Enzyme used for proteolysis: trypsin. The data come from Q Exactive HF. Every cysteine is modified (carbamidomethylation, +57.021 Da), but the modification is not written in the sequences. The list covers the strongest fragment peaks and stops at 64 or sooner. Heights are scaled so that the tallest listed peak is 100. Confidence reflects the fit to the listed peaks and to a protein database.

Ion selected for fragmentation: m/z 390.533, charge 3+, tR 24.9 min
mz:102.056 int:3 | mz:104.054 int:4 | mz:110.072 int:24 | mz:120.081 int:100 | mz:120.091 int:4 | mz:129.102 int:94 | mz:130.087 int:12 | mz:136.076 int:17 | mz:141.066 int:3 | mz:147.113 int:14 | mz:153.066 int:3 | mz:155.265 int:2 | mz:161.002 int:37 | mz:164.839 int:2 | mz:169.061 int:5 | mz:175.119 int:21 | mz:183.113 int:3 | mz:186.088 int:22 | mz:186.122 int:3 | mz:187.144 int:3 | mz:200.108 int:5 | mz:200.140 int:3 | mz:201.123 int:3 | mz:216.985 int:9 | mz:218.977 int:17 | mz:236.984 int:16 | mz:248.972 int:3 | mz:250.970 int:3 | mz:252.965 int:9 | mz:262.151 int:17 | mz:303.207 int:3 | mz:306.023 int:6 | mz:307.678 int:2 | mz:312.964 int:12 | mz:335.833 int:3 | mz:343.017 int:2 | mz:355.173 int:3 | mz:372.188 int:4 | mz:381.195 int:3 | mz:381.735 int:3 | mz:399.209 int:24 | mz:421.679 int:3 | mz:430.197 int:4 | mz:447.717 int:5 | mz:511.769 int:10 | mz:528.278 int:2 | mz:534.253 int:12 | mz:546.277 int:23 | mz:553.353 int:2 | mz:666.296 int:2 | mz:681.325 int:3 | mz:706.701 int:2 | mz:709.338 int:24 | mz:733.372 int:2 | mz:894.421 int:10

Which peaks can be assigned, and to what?
175.119,y1
262.151,y2
399.209,y3
200.108,y3^2
546.277,y4
709.338,y5
355.173,y5^2
894.421,y7
447.717,y7^2
511.769,y8^2
381.195,y3-H2O
186.088,int(GQ)
186.122,int(KG)
110.072,immonium H
120.081,immonium F
136.076,immonium Y

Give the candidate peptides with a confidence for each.
FKGQYFHSR
Certainty: 99%

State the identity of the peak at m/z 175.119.
m/z 175.119, ion y1, the last residue (R), charge 1+.

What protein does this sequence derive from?
Flavin-containing monooxygenase 1 (FMO1, Q01740), residues 166 to 174; it is shared, with other genes numbering 2.

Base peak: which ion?
At m/z 120.081 the ion is immonium F, which denotes the immonium ion of phenylalanine.

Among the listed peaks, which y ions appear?
y1, y2, y3, y4, y5, y7 and y8.